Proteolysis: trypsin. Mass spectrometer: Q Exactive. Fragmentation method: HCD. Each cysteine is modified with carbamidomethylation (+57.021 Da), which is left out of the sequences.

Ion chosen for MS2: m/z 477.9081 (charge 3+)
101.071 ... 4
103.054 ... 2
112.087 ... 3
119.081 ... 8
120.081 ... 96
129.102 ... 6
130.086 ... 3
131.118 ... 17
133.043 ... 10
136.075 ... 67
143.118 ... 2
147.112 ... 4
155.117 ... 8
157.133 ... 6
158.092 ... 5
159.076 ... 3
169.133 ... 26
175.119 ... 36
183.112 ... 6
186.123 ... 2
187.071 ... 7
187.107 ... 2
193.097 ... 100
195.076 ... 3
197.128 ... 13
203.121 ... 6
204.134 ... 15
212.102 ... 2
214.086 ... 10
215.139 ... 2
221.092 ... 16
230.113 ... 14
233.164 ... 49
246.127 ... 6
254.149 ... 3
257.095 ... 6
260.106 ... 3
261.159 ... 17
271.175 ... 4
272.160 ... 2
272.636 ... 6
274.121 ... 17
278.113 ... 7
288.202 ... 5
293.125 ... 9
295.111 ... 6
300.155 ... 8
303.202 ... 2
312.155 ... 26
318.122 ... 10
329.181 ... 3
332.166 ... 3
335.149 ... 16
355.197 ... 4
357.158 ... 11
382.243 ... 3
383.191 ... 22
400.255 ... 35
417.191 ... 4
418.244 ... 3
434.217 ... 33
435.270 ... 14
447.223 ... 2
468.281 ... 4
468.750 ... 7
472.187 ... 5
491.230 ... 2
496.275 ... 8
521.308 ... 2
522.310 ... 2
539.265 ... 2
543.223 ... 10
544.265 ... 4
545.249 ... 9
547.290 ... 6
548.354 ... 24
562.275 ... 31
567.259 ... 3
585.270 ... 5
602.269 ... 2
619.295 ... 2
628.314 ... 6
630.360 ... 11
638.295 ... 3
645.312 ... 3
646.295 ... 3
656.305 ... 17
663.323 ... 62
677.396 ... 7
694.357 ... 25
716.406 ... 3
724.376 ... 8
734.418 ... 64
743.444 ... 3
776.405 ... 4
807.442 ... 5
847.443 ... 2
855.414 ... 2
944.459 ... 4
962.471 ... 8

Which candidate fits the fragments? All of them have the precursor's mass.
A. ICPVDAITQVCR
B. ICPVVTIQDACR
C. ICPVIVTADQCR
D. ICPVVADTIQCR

A: ICPVDAITQVCR. Matching the b and y ions to the spectrum gives 12 for A, 4 for B, 4 for C and 4 for D.

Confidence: 99%
Peak identities:
mz,ion
175.119,y1 +R
335.149,y2 +C
434.217,y3 +V
562.275,y4 +Q
663.323,y5 +T
332.166,y5++
776.405,y6 +I
847.443,y7 +A
962.471,y8 +D
274.121,b2 +IC
585.270,b5 +PVD
656.305,b6 +A
158.092,y1-NH3
318.122,y2-NH3
417.191,y3-NH3
544.265,y4-H2O
545.249,y4-NH3
645.312,y5-H2O
646.295,y5-NH3
944.459,y8-H2O
567.259,b5-H2O
638.295,b6-H2O
246.127,a2
628.314,a6
300.155,internal-DAI
312.155,internal-PVD
329.181,internal-TQV
357.158,internal-CPV
383.191,internal-PVDA
472.187,internal-CPVD
496.275,internal-PVDAI
101.071,imm. Q
112.087,imm. R-NH3
133.043,imm. C(cam)